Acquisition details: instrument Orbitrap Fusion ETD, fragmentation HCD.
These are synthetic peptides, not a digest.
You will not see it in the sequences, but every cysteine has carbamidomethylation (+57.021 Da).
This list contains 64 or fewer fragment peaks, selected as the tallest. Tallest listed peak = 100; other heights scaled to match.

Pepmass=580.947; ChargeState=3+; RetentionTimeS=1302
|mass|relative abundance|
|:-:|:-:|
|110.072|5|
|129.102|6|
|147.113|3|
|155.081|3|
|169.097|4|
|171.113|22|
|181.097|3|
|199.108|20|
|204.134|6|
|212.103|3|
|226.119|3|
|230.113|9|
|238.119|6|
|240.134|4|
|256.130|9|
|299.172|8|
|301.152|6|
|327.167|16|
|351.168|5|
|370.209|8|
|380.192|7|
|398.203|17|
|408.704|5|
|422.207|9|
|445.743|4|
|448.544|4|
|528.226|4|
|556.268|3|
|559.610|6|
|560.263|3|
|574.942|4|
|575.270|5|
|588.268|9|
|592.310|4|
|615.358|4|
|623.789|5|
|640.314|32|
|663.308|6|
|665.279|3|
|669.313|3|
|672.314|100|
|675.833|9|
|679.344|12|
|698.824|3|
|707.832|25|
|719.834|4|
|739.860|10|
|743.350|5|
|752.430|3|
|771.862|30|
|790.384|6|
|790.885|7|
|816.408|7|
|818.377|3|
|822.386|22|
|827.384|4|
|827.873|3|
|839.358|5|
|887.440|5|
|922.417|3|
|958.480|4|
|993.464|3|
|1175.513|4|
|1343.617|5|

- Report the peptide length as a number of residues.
  Residue count: 19.

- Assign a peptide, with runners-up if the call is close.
  PTGAAPAGCAAHSAVAM(ox)GK
Assignment confidence: 0.99

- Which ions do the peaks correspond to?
  147.113: y1 +K; 204.134: y2 +G; 351.168: y3 +M(ox); 422.207: y4 +A; 592.310: y6 +AV; 679.344: y7 +S; 816.408: y8 +H; 408.704: y8 2+; 887.440: y9 +A; 958.480: y10 +A; 588.268: y12 2+ +GC; 623.789: y13 2+ +A; 1343.617: y14 +P; 672.314: y14 2+; 707.832: y15 2+ +A; 743.350: y16 2+ +A; 771.862: y17 2+ +G; 822.386: y18 2+ +T; 199.108: b2 +PT; 256.130: b3 +G; 327.167: b4 +A; 398.203: b5 +A; 129.102: y1-H2O; 556.268: y12-CH4SO 2+; 640.314: y14-CH4SO 2+; 663.308: y14-H2O 2+; 675.833: y15-CH4SO 2+; 698.824: y15-H2O 2+; 739.860: y17-CH4SO 2+; 790.384: y18-CH4SO 2+; 181.097: b2-H2O; 238.119: b3-H2O; 380.192: b5-H2O; 171.113: a2; 299.172: a4; 370.209: a5; 559.610: parent-CH4SO 3+; 574.942: parent-H2O 3+; 169.097: internal AP; 212.103: internal TGA-H2O; 226.119: internal PAG; 230.113: internal TGA; 240.134: internal AAP; 301.152: internal TGAA; 528.226: internal PAGCAA; 110.072: imm. H; 575.270: parent-H2O 3+ M+1; 790.885: y18-CH4SO 2+ M+1

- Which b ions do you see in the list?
  b2, b3, b4 and b5.

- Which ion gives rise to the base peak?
  The signal at m/z 672.314 is annotated y14 2+: the last 14 residues (PAGCAAHSAVAMGK), charge 2+.

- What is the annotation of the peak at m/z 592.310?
  m/z 592.310 is assigned as y6, that is, the last 6 residues (AVAMGK), charge 1+.